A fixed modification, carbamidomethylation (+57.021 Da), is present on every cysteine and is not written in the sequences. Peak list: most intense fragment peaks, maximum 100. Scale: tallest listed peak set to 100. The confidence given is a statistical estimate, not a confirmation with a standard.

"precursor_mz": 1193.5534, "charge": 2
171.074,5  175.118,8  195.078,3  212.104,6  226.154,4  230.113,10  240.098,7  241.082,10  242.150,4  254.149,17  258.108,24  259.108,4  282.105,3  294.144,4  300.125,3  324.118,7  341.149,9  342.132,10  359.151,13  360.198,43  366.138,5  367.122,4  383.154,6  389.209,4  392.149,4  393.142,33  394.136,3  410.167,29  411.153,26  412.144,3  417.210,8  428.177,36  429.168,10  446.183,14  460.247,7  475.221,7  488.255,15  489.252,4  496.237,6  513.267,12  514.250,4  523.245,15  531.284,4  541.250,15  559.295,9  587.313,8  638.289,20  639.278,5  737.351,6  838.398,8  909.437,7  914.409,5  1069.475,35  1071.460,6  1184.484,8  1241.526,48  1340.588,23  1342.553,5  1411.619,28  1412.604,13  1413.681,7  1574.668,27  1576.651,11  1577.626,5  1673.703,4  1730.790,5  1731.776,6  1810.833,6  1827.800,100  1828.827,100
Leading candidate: QETSIPGVYAVGDCATVYDNAR
Confidence in the match: high, 99%
Close rivals: n/a
Elemental formula: C101H156N28O37S
Precursor mass error: +0.7 ppm
Share of listed intensity explained: 60%
Backbone bonds with an ion: 18 of 21
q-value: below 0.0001
Measured neutral mass: 2385.092 Da
Residues whose order the peaks leave open: Q1-E2, G7-V8, N20-A21
Assignments: y1 (175.118), a2 (230.113), b2-H2O (240.098), b2-NH3 (241.082), PGV internal (254.149), b2 (258.108), b3-H2O (341.149), b3-NH3 (342.132), b3 (359.151), y3 (360.198), PGVY internal (417.210), b4-H2O (428.177), b4-NH3 (429.168), b4 (446.183), y4 (475.221), b5-H2O (541.250), PGVYAV internal (587.313), y5 (638.289), y6 (737.351), y7 (838.398), y8 (909.437), y17 2+ (914.409), y9 (1069.475), y10 (1184.484), y11 (1241.526), y12 (1340.588), y13 (1411.619), y14 (1574.668), y16 (1730.790), b17-NH3 (1731.776), y17-NH3 (1810.833), y17 (1827.800)

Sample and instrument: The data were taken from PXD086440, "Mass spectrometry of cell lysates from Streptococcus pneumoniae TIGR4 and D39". Species listed for the study: Streptococcus pneumoniae TIGR4 and Streptococcus pneumoniae D39. The sample: strain: D39; genotype: wild type; material: cell lysate; extract: size-exclusion fractions 4-5, >10 kDa, SDS-PAGE band. Proteolytic enzyme: trypsin. Instrument: Q Exactive HF.